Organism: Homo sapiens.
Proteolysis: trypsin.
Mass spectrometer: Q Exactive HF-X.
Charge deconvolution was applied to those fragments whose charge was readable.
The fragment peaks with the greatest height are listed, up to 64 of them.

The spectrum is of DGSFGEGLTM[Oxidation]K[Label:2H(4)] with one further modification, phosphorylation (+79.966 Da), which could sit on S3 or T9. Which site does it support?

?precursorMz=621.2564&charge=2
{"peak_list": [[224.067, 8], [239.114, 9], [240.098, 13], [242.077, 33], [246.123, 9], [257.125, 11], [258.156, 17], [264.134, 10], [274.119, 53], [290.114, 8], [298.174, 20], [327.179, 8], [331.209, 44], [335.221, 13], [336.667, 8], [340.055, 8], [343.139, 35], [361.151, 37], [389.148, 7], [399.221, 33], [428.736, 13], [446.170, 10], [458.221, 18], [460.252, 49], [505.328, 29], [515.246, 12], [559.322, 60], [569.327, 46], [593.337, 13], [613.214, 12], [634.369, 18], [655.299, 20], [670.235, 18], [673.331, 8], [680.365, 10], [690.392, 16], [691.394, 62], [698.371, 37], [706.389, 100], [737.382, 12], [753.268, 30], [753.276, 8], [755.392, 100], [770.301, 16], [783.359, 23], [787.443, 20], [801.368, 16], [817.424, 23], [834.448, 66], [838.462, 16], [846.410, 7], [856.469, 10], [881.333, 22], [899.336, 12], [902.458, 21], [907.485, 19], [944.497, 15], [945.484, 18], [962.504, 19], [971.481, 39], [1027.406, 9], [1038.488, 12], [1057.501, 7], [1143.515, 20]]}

The site is S3, and the peptide is written DGS[Phospho]FGEGLTM[Oxidation]K[Label:2H(4)]. Ion evidence (y5+ at 569.327, y6+ at 698.371 and y7+ at 755.392) fits S3, not T9.

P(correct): 0.99
Peak labels:
y7+: 755.392
y7-CH4SO+: 691.394
y5+: 569.327
y9-H3PO4+: 971.481
y6+: 698.371
b3-H3PO4+: 242.077
y3+: 399.221
y5-CH4SO+: 505.328
y8+: 902.458
y2+: 298.174
y6-CH4SO+: 634.369
y8-CH4SO+: 838.462
y3-CH4SO+: 335.221
y7-H2O+: 737.382
y6-H2O+: 680.365
b5-H3PO4+: 446.170
b3+: 340.055
b4-H3PO4+: 389.148